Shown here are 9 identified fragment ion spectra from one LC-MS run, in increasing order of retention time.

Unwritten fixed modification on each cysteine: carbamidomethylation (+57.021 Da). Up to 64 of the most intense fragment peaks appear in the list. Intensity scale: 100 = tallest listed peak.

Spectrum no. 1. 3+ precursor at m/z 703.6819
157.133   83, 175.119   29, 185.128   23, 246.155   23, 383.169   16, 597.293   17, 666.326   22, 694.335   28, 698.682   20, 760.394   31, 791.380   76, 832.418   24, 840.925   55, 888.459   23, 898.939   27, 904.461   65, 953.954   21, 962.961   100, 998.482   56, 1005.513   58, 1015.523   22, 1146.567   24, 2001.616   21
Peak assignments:
962.96 → y15++
157.13 → a2+
998.48 → y16++
840.93 → y13++
760.39 → y6+
175.12 → y1+
832.42 → y13-NH3++
185.13 → b2+
888.46 → y7+
666.33 → b11-H2O++
953.95 → y15-H2O++
Proposed peptides:
1. LAEDLRHEQEQSQQLER	90%
Calculated mass: 2108.0247 Da
Intensity explained: 54%
Organism: Caenorhabditis elegans

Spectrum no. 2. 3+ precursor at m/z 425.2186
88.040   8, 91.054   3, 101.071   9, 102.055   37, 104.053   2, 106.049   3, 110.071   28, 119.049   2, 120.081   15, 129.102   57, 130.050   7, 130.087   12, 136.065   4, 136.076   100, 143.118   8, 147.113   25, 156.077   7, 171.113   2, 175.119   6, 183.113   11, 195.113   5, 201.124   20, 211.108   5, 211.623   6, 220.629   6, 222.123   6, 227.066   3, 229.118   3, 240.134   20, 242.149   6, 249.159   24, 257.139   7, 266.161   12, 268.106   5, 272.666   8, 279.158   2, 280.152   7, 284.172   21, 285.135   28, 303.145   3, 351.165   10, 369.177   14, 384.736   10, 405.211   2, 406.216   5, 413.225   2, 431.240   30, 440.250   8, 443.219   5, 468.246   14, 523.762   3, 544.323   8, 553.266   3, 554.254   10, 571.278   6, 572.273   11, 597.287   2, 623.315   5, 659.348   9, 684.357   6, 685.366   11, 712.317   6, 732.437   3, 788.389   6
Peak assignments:
129.10 → y1-H2O+
102.06 → a1+
431.24 → y3+
110.07 → immonium H
147.11 → y1+
284.17 → y2+
240.13 → b2-H2O+
120.08 → immonium F
468.25 → b4-H2O+
369.18 → b3-H2O+
130.09 → y1-NH3+
266.16 → y2-H2O+
659.35 → y5+
272.67 → y4++
88.04 → immonium D
544.32 → y4+
712.32 → b6-H2O+
788.39 → y6+
597.29 → b5-H2O+
Proposed peptides:
1. EKEVEDIFHK	99%
Calculated mass: 1272.6350 Da
Intensity explained: 45%
Organism: Caenorhabditis elegans

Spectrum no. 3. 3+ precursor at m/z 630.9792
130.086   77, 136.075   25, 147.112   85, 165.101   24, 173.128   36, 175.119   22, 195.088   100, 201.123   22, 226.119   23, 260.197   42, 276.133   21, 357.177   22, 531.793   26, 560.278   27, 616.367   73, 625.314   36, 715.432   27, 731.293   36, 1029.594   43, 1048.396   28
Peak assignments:
195.09 → b2+
147.11 → y1+
130.09 → y1-NH3+
616.37 → y5+
1029.59 → y9+
260.20 → y2+
731.29 → b8+
1048.40 → b11+
715.43 → y6+
357.18 → int VQE
Proposed peptides:
1. HGTSSSSSMADKVVQEIK	90%
Calculated mass: 1889.9153 Da
Intensity explained: 67%
Organism: Caenorhabditis elegans

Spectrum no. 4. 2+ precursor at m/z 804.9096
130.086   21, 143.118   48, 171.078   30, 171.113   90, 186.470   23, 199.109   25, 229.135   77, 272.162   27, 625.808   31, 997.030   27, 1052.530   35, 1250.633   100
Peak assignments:
1250.63 → y12+
171.11 → b2+
143.12 → a2+
1052.53 → y10+
272.16 → b3+
199.11 → int PT
130.09 → y1-NH3+
Proposed peptides:
1. AVTSPTGYEVVGDSVK	90%
Calculated mass: 1607.8043 Da
Intensity explained: 65%
Organism: Caenorhabditis elegans

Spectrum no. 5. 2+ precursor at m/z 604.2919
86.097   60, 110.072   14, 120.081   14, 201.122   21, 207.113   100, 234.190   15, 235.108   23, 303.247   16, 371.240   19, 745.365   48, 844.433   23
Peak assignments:
207.11 → a2+
745.37 → y6+
235.11 → b2+
844.43 → y7+
371.24 → y3+
120.08 → immonium F
Proposed peptides:
1. SFEVCDVPVR	90%
Calculated mass: 1206.5703 Da
Intensity explained: 64%
Organism: Caenorhabditis elegans

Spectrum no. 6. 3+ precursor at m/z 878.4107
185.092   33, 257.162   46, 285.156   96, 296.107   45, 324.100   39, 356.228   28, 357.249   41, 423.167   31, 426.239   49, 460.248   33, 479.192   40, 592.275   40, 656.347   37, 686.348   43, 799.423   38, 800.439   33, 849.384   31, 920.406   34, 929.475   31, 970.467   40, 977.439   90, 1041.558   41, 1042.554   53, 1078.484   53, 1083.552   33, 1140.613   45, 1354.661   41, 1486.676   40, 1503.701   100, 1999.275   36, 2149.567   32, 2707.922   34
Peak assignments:
1503.70 → y14+
977.44 → y9+
1078.48 → y10+
296.11 → a2+
479.19 → y4+
592.28 → y5+
1486.68 → y14-NH3+
324.10 → b2+
920.41 → y8+
423.17 → b3+
849.38 → y7+
Proposed peptides:
1. CYVGLYSTSVPSLQTGAEQLCDGK	90%
Calculated mass: 2632.2149 Da
Intensity explained: 39%

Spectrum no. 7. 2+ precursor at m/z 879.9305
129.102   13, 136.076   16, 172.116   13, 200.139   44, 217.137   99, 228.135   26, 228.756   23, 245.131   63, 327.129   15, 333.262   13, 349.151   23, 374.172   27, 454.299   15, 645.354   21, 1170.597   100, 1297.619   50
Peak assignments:
1170.60 → y11+
217.14 → a2+
245.13 → b2+
200.14 → int LN-CO
374.17 → b3+
228.14 → int LN
645.35 → y6+
129.10 → y1-H2O+
Proposed peptides:
1. MIETNPEEAVEAALNK	90%
Calculated mass: 1757.8506 Da
Intensity explained: 70%
Organism: Caenorhabditis elegans

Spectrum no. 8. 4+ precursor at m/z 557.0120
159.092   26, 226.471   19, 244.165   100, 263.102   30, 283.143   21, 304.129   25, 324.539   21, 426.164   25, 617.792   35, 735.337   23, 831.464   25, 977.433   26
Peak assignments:
244.17 → y2+
617.79 → y11++
263.10 → int FD
977.43 → y8+
426.16 → b3+
735.34 → y6+
283.14 → a2+
Proposed peptides:
1. YFDFLAAYSAVNQGHCHPK	90%
Calculated mass: 2224.0160 Da
Intensity explained: 69%
Organism: Caenorhabditis elegans

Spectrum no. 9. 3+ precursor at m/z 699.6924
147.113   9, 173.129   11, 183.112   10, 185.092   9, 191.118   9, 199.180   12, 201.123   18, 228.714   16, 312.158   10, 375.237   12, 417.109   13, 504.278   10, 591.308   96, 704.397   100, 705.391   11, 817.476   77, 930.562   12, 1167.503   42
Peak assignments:
704.40 → y6+
591.31 → y5+
817.48 → y7+
1167.50 → b10+
201.12 → b2+
375.24 → y3+
930.56 → y8+
173.13 → a2+
504.28 → y4+
312.16 → b3-H2O+
183.11 → b2-H2O+
Proposed peptides:
1. LSEYNDKEGMILLSELSR	90%
Calculated mass: 2096.0460 Da
Intensity explained: 83%
Organism: Caenorhabditis elegans

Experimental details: Sample organism: Caenorhabditis elegans. The study asks how C. elegans encodes a learned salt concentration, and seeks neuronal targets of the kinase PKC-1. Neuron-specific proteins were biotinylated by pan-neuronal TurboID and enriched with streptavidin. Total and phosphopeptide profiles were then compared between pkc-1 loss-of-function mutants and worms expressing gain-of-function pkc-1 pan-neuronally, in triplicate. Experimental condition: material: whole animals, neuronal proteins labelled by TurboID; genotype: pkc-1(nj3) loss of function; pan-neuronal TurboID; time: young adult; extract: streptavidin-enriched proteins, total peptides. The digest was prepared with trypsin. Fragmentation by HCD; spectra measured on Q Exactive HF.